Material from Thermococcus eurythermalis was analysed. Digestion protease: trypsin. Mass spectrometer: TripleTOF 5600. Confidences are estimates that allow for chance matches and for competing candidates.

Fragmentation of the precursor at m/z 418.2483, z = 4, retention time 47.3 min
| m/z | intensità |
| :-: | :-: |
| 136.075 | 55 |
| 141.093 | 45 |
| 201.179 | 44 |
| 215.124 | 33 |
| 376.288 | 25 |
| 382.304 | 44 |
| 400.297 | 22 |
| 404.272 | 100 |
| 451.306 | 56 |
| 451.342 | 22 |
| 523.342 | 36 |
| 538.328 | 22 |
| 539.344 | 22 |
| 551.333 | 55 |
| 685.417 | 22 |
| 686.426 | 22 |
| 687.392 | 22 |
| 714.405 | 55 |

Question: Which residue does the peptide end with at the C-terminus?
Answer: Lysine, written K.

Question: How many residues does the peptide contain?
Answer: 9 amino acid residues.

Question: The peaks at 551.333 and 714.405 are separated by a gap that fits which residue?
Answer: For a gap of 163.072, the match is tyrosine (Y), with residue mass 163.063.

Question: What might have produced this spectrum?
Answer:
  [+304.2054]-VFYLGTFSK[+304.2054] 99%

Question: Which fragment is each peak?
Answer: b1 = 404.27, y1 = 451.31, Y immonium = 136.08, b2 = 551.33, b3 = 714.41, a2 = 523.34, a1 = 376.29, y2 = 538.33, y3 = 685.42, a3 = 686.43

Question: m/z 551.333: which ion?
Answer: The ion observed at m/z 551.333 is b2. It represents the first 2 residues (VF), charge 1+.

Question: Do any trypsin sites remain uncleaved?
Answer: None.